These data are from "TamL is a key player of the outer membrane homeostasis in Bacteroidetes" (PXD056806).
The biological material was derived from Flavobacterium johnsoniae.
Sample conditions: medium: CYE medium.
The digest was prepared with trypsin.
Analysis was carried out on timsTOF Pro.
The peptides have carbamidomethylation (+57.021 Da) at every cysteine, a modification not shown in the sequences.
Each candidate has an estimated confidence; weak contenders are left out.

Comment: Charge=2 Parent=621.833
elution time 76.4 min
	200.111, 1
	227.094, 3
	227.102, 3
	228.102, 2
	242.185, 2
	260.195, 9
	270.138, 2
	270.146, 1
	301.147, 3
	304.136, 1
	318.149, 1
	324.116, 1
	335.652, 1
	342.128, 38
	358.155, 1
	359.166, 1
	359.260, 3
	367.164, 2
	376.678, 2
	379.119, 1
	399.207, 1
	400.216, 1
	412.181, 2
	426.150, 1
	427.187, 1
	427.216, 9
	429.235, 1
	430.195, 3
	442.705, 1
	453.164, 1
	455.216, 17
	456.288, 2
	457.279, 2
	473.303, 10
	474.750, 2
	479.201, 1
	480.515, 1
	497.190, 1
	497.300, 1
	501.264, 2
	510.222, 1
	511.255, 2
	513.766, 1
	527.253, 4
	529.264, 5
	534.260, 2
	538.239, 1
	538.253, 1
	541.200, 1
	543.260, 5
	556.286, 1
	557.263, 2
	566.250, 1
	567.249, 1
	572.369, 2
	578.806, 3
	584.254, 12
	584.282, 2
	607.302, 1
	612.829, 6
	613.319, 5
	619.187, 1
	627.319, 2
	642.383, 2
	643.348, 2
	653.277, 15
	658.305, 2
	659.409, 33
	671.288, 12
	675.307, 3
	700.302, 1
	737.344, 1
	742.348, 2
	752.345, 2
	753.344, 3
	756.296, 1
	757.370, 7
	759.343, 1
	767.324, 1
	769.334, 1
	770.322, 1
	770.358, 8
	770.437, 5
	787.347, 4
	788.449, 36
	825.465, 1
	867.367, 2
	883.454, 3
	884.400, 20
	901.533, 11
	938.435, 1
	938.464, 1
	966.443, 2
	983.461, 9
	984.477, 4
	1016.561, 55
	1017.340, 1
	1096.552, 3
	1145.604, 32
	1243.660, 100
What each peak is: 260.195: y2 +LK; 359.260: y3 +V; 473.303: y4 +N; 572.369: y5 +V; 659.409: y6 +S; 788.449: y7 +E; 901.533: y8 +I; 1016.561: y9 +D; 1145.604: y10 +E; 227.102: b2 +PE; 342.128: b3 +D; 455.216: b4 +I; 584.254: b5 +E; 671.288: b6 +S; 770.358: b7 +V; 884.400: b8 +N; 983.461: b9 +V; 1096.552: b10 +L; 242.185: y2-H2O; 456.288: y4-NH3; 642.383: y6-NH3; 770.437: y7-H2O; 324.116: b3-H2O; 566.250: b5-H2O; 653.277: b6-H2O; 752.345: b7-H2O; 867.367: b8-NH3; 966.443: b9-NH3; 427.216: a4; 612.829: precursor-H2O++; 613.319: precursor-NH3++; 301.147: int(SVN); 400.216: int(SVNV); 429.235: int(IESV); 430.195: int(ESVN)
Likeliest peptide: PEDIESVNVLK [confident]
Chemical formula: C54H91N13O20
Share of listed intensity explained: 63%
Bond coverage: 10 of 10
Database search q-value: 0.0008
From protein: SusC-like TonB-dependent receptor (Fjoh_0403, A5FMY7)
Residues: 219-229
Measured neutral mass: 1241.651 Da
Order taken from the database: none